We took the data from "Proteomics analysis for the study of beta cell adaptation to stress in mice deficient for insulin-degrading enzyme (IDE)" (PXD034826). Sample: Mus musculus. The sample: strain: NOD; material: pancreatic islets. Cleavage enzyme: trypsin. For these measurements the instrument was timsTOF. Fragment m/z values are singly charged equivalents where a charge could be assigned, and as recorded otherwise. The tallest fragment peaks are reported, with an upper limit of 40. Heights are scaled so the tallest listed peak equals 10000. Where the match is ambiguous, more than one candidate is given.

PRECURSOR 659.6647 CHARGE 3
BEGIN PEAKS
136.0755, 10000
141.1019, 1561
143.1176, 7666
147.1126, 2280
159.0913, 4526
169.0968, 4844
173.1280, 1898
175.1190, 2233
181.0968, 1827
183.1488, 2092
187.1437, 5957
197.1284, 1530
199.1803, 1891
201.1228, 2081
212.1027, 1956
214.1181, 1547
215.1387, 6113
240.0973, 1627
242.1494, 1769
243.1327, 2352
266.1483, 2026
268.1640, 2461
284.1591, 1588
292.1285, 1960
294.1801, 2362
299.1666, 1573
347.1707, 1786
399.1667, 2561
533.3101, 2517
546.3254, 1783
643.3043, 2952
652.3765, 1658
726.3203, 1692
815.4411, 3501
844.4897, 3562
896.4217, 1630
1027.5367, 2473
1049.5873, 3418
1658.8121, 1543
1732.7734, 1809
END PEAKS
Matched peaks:
ion	m/z
y(1)+	147.1126
y(5)+	546.3254
y(8)+	844.4897
y(2)-NH3+	201.1228
Proposed peptide: TDDSGLTEQSVAQVLQSAK [60%]; alternatively something else [40%]